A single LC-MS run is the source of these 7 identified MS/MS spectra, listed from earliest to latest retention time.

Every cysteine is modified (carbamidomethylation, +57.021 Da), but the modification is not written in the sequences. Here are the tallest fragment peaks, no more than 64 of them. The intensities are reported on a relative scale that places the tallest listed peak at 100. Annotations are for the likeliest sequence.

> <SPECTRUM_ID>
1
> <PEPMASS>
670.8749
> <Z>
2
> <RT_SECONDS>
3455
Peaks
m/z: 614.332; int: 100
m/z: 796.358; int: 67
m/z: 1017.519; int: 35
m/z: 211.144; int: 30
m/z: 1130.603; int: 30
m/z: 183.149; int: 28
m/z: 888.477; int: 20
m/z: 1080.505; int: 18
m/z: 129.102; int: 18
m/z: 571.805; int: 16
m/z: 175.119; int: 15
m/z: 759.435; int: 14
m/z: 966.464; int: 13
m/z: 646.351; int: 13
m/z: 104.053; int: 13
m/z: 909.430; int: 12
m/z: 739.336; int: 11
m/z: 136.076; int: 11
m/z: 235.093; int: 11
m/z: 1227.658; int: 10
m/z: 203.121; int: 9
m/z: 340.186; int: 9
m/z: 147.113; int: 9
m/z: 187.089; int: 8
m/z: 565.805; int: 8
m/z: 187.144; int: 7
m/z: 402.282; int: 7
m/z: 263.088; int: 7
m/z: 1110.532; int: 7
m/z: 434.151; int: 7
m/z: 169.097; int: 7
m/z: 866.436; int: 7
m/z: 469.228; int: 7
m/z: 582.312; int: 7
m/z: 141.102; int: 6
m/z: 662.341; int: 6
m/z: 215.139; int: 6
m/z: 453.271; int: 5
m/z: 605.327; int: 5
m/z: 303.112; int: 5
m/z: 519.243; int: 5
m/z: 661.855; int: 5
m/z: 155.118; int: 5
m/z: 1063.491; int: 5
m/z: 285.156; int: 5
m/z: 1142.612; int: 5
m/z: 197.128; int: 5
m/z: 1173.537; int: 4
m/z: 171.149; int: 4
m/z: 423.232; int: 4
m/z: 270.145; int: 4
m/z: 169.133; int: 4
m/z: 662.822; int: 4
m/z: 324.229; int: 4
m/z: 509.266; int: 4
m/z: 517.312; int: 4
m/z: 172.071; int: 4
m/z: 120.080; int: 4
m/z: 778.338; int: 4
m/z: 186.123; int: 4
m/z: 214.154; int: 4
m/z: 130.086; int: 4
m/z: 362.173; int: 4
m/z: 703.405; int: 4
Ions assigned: 175.119 -> y1 +R; 402.282 -> y3 +VK; 517.312 -> y4 +D; 646.351 -> y5 +E; 759.435 -> y6 +I; 888.477 -> y7 +E; 1017.519 -> y8 +E; 509.266 -> y8++; 1130.603 -> y9 +L; 565.805 -> y9++; 1227.658 -> y10 +P; 614.332 -> y10++; 211.144 -> b2 +IP; 324.229 -> b3 +L; 453.271 -> b4 +E; 582.312 -> b5 +E; 605.327 -> y10-H2O++; 183.149 -> a2; 340.186 -> PLE internal; 469.228 -> PLEE internal
Candidates, best first: {"IPLEEIEDVKR": 0.99}
Error: +0.4 ppm
Explained intensity: 49%
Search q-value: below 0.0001
Likely also present: MMNGIGGSGDFTR, charge 2, m/z 671.80; its peaks: 263.088 -> b2; 423.232 -> y3; 434.151 -> b4; 739.336 -> y7; 796.358 -> y8; 966.464 -> y10; 1080.505 -> y11

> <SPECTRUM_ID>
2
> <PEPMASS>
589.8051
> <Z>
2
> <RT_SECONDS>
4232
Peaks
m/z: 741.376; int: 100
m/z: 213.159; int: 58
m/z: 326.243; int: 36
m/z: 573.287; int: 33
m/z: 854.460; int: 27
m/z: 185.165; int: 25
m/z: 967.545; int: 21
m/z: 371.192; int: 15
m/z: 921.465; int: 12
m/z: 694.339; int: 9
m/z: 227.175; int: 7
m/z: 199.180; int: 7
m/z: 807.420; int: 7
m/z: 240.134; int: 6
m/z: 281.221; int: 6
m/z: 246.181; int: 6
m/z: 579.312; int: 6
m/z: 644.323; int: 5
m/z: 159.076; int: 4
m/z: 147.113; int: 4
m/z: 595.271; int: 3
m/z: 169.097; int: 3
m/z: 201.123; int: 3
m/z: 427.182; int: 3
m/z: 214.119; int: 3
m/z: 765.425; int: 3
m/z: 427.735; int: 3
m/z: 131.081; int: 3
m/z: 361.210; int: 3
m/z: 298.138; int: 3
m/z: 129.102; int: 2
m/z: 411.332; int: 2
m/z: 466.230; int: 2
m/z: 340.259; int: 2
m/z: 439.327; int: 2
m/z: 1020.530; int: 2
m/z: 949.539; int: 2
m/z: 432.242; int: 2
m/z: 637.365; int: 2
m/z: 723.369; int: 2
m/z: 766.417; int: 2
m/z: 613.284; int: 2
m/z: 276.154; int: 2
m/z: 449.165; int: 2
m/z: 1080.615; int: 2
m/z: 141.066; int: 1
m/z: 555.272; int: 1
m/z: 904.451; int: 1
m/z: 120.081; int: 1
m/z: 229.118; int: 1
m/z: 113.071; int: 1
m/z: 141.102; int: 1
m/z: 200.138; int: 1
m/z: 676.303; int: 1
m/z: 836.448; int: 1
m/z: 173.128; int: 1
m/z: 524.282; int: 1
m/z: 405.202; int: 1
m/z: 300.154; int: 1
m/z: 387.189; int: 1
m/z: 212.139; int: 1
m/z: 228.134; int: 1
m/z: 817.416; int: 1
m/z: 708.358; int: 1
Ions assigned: 147.113 -> y1 +K; 246.181 -> y2 +V; 361.210 -> y3 +D; 432.242 -> y4 +A; 579.312 -> y5 +F; 694.339 -> y6 +D; 807.420 -> y7 +L; 921.465 -> y8 +N; 1020.530 -> y9 +V; 159.076 -> b2 +GT; 129.102 -> y1-H2O; 141.066 -> b2-H2O; 240.134 -> b3-H2O; 131.081 -> a2; 120.081 -> F immonium
Candidates, best first: {"GTVNLDFADVK": 0.90}
Error: -1.9 ppm
Explained intensity: 14%
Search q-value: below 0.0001
Likely also present: VLILPAPAEEK, charge 2, m/z 590.35; its peaks: 213.159 -> b2; 276.154 -> y2; 326.243 -> b3; 439.327 -> b4; 573.287 -> y5; 644.323 -> y6; 741.376 -> y7; 854.460 -> y8; 967.545 -> y9

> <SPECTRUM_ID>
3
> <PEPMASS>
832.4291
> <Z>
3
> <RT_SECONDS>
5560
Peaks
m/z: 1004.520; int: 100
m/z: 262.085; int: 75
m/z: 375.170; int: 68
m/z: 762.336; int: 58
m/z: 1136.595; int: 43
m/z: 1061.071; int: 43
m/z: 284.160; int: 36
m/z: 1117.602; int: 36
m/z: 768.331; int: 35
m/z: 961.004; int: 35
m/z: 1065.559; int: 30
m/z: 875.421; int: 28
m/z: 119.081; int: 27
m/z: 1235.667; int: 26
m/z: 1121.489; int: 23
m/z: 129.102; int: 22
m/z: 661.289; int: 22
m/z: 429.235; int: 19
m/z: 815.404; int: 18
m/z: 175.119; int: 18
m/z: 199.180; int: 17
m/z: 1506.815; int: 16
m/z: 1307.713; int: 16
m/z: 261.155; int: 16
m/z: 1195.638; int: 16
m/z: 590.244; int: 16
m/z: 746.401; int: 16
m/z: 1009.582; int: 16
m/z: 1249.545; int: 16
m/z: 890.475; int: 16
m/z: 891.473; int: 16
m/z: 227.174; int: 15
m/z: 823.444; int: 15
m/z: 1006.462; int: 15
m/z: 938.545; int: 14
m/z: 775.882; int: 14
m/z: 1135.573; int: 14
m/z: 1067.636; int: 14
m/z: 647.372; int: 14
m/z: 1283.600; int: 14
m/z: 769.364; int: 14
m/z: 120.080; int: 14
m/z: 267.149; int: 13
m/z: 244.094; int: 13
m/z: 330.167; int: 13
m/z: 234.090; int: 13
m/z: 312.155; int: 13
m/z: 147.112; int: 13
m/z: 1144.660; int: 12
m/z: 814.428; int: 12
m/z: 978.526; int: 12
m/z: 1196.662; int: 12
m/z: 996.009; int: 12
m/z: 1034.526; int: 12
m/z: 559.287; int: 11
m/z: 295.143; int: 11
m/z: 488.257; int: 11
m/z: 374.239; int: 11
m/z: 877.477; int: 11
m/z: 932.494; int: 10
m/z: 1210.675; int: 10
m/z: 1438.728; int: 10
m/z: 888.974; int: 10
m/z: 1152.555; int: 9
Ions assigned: 147.112 -> y1 +K; 261.155 -> y3 +GG; 374.239 -> y4 +L; 1144.660 -> y11; 1307.713 -> y12 +Y; 1506.815 -> y14 +AQ; 888.974 -> y17++ +GNV; 932.494 -> y18++ +S; 961.004 -> y19++ +G; 1004.520 -> y20++ +S; 1061.071 -> y21++ +I; 1117.602 -> y22++ +L; 262.085 -> b2 +TC; 375.170 -> b3 +L; 488.257 -> b4 +I; 129.102 -> y1-H2O; 996.009 -> y20-NH3++; 234.090 -> a2
Candidates, best first: {"TCLISGSGNVAQYTAEKVLELGGK": 0.99}
Error: -3.3 ppm
Explained intensity: 39%
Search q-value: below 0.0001
Likely also present: FFATKPAEAATLQDMITAANDDR, charge 3, m/z 833.07; its peaks: 175.119 -> y1; 295.143 -> b2; 661.289 -> y6; 762.336 -> y7; 875.421 -> y8; 1006.462 -> y9; 1034.526 -> b10; 1121.489 -> y10; 1135.573 -> b11; 1249.545 -> y11

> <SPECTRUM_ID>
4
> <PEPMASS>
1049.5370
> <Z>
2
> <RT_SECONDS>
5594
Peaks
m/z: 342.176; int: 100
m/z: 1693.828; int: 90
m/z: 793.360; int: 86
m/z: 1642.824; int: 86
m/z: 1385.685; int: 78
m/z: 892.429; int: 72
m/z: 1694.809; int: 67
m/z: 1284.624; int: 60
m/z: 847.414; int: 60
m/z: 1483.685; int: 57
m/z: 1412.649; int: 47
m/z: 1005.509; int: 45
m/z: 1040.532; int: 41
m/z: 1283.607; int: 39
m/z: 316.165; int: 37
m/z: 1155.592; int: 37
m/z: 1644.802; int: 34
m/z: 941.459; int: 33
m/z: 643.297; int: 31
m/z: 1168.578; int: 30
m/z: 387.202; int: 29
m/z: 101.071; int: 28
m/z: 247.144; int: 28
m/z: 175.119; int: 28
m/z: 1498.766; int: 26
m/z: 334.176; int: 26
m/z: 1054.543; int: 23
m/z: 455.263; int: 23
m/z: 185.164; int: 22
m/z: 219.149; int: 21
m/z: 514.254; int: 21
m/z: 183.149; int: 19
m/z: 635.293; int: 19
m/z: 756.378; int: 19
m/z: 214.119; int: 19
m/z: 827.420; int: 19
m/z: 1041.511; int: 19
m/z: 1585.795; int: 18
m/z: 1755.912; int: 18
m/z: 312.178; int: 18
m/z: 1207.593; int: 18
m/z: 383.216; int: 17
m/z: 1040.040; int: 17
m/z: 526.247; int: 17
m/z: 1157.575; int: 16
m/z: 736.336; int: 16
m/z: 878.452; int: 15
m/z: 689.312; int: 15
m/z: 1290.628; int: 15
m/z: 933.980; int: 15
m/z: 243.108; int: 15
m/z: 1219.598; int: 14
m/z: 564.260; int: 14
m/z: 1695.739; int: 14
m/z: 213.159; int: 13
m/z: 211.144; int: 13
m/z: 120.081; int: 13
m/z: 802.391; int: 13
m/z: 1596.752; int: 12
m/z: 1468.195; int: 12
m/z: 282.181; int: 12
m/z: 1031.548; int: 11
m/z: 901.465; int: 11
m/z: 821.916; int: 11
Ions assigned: 175.119 -> y1 +R; 312.178 -> y2 +H; 383.216 -> y3 +A; 514.254 -> y4 +M; 643.297 -> y5 +E; 756.378 -> y6 +I; 827.420 -> y7 +A; 941.459 -> y8 +N; 1054.543 -> y9 +L; 1155.592 -> y10 +T; 1284.624 -> y11 +E; 1385.685 -> y12 +T; 1498.766 -> y13 +L; 1585.795 -> y14 +S; 1642.824 -> y15 +G; 821.916 -> y15++; 1755.912 -> y16 +I; 878.452 -> y16++; 214.119 -> b2 +VN; 342.176 -> b3 +Q; 455.263 -> b4 +I; 933.980 -> y17-NH3++; 1040.040 -> parent-H2O++; 1040.532 -> parent-NH3++; 243.108 -> NQ internal; 101.071 -> Q immonium
Candidates, best first: {"VNQIGSLTETLNAIEMAHR as its M+1 isotope": 0.90}
Explained intensity: 43%
Likely also present: VFSAPIAEDYIVGTANGMSR, charge 2, m/z 1049.51; its peaks: 247.144 -> b2; 334.176 -> b3; 635.293 -> y6; 736.336 -> y7; 793.360 -> y8; 892.429 -> y9; 1005.509 -> y10; 1168.578 -> y11; 1283.607 -> y12; 1412.649 -> y13; 1483.685 -> y14; 1693.828 -> y16

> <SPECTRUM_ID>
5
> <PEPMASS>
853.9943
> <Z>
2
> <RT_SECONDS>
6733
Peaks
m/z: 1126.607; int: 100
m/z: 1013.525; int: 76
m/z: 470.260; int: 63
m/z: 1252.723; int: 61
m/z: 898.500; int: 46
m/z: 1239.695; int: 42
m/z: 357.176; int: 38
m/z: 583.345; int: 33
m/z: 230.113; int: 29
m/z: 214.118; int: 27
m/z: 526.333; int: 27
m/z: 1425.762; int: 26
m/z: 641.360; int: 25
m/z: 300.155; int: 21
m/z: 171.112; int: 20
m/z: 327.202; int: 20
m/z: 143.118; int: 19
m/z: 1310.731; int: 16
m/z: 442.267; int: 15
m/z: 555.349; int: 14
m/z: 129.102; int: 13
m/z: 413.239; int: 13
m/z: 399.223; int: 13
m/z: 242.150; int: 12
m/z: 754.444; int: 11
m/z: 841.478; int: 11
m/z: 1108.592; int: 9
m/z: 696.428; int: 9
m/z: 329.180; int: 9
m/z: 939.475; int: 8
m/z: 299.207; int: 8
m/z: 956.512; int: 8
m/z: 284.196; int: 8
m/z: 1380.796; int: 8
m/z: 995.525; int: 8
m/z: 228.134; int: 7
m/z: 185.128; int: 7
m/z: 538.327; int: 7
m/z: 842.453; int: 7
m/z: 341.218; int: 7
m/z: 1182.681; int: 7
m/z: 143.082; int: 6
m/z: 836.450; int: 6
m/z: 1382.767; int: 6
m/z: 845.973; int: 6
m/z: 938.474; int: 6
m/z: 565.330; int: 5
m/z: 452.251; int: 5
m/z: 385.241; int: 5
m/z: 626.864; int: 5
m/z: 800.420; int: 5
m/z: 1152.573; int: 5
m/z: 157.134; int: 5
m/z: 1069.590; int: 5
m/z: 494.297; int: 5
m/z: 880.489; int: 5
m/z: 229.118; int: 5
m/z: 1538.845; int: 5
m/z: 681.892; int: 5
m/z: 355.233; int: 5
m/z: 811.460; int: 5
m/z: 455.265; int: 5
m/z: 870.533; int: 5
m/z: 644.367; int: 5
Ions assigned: 644.367 -> y5; 870.533 -> y7 +LL; 1252.723 -> y11; 626.864 -> y11++; 1380.796 -> y12 +Q; 143.082 -> b2 +AA; 214.118 -> b3 +A; 327.202 -> b4 +L; 455.265 -> b5 +Q; 681.892 -> y12-H2O++; 299.207 -> a4
Candidates, best first: {"AAALQPGEVLLLENLR": 0.90}
Error: +0.8 ppm
Explained intensity: 15%
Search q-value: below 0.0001

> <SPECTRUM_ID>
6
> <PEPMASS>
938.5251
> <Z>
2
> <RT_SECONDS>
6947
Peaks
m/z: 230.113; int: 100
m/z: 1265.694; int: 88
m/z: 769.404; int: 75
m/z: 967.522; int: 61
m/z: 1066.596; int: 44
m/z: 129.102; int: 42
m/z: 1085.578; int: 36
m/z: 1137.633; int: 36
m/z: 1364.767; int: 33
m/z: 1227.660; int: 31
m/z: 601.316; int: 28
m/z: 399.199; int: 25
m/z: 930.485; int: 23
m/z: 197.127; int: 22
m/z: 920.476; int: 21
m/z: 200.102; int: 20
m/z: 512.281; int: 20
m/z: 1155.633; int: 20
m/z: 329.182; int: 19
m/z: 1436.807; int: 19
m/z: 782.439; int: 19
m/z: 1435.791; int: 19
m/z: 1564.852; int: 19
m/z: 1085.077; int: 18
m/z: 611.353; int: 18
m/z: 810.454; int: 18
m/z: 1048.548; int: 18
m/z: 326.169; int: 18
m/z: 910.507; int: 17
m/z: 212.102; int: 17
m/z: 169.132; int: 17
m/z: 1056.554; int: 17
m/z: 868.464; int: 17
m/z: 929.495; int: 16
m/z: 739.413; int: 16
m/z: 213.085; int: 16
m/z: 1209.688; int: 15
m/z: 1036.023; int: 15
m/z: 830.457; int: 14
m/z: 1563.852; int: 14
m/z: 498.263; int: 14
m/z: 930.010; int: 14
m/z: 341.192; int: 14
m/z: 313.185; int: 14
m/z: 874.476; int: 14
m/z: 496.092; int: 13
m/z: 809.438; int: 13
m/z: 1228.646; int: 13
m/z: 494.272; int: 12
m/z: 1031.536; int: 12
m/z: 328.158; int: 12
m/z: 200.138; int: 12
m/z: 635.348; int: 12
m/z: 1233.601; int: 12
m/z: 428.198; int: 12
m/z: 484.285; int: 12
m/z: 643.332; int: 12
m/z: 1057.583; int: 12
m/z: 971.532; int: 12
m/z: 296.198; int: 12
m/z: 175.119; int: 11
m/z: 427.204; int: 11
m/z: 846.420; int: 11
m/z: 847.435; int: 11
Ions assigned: 341.192 -> y3 +GHK; 910.507 -> y10; 967.522 -> y11 +G; 1066.596 -> y12 +V; 1137.633 -> y13 +A; 1265.694 -> y15 +GA; 1364.767 -> y16 +V; 1435.791 -> y17 +A; 1563.852 -> y19 +GA; 782.439 -> y19++; 200.102 -> b3 +GAA; 313.185 -> b4 +I; 512.281 -> b7 +GAA; 611.353 -> b8 +V; 739.413 -> b10 +GA; 810.454 -> b11 +A; 129.102 -> y1-H2O; 830.457 -> y20-NH3++; 494.272 -> b7-H2O; 484.285 -> a7; 930.010 -> parent-NH3++; 212.102 -> TGA-H2O internal; 230.113 -> TGA internal; 329.182 -> AVGT internal; 1564.852 -> y19 iso1
Candidates, best first: {"GAAIGAAVGAAVGTGAGVAIGHK": 0.90}
Error: +1.6 ppm
Explained intensity: 50%
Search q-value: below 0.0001

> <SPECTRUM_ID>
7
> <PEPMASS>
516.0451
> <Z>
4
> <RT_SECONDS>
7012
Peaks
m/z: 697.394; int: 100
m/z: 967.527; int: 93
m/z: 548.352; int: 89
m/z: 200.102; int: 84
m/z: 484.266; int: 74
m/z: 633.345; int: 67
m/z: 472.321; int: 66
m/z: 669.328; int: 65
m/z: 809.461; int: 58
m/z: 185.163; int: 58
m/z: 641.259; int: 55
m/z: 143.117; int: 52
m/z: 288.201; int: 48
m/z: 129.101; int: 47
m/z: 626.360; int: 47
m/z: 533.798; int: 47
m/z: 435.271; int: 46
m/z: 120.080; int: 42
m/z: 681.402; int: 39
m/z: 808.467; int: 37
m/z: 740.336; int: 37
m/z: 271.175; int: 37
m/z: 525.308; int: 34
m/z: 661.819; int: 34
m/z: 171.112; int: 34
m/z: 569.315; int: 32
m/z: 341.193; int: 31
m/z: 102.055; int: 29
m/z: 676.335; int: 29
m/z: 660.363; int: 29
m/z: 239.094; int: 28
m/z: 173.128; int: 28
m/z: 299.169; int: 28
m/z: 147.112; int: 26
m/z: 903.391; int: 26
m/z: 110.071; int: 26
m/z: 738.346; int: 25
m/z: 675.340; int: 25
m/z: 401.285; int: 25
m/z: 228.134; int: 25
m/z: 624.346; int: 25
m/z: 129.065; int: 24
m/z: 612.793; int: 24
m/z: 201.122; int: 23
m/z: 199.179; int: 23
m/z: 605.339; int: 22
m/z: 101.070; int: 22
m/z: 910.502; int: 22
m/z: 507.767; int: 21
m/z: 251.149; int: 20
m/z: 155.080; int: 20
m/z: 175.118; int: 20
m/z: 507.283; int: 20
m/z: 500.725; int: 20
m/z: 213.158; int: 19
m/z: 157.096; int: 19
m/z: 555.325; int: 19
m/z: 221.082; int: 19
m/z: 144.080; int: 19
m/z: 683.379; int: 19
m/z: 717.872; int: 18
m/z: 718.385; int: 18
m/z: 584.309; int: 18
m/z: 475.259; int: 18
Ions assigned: 147.112 -> y1 +K; 341.193 -> y3 +GH; 525.308 -> y5 +AI; 681.402 -> y7 +GV; 809.461 -> y9 +GA; 910.502 -> y10 +T; 967.527 -> y11 +G; 484.266 -> y11++; 533.798 -> y12++ +V; 569.315 -> y13++ +A; 633.345 -> y15++ +GA; 555.325 -> b7; 626.360 -> b8 +A; 697.394 -> b9 +A; 129.101 -> y1-H2O; 475.259 -> y11-H2O++; 624.346 -> y15-H2O++; 200.102 -> GAA internal; 228.134 -> AVG internal; 299.169 -> GAAV internal; 110.071 -> H immonium
Candidates, best first: {"GKGAAIGAAVGAAVGTGAGVAIGHK": 0.99}
Error: +1.1 ppm
Explained intensity: 41%
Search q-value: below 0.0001
Likely also present: HLALLPYVTDMM[+15.9949]K, charge 3, m/z 516.60; its peaks: 251.149 -> b2; 435.271 -> b4; 548.352 -> b5; 641.259 -> y5; 808.467 -> b7; 903.391 -> y7

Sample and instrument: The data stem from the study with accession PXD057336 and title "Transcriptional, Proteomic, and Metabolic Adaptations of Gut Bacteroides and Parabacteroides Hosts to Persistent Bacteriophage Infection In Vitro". Proteolysis: trypsin. Instrument and fragmentation method: Orbitrap Exploris 480, HCD.